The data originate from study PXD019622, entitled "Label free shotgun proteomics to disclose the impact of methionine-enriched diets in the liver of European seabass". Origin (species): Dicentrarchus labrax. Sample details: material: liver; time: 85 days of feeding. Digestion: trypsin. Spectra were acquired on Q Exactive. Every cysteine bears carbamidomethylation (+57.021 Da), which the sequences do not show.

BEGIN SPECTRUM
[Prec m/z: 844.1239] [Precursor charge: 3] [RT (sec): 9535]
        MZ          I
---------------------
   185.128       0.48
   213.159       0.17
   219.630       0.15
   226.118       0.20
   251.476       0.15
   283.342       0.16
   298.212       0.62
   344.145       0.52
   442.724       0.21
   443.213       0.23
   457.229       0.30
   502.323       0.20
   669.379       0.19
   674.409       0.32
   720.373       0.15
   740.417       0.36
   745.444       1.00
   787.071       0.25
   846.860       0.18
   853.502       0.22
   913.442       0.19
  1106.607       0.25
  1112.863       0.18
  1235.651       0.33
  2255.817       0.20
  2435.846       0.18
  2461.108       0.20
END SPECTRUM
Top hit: IAIIVDDIIDDVEDFVATAEILK
Probability: 90%
Elemental formula: C115H188N24O39
Share of listed intensity explained: 66%
Bond coverage: 9 of 22
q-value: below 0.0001
Protein: Ribose-phosphate pyrophosphokinase N-terminal domain-containing protein (LOC127354346, A0A8C4DF07)
Precursor neutral mass: 2529.350 Da
Order taken from the database: I1-A2, I4-D7, I9-V12, D14-V16, T18-A19, E20-K23
Fragment ions:
b2 185.128
internal-IV 213.159
b3 298.212
internal-DDI 344.145
internal-IVDD 443.213
internal-DDII 457.229
y4 502.323
y6 674.409
b7 740.417
y7 745.444
b8 853.502
y10 1106.607
y11 1235.651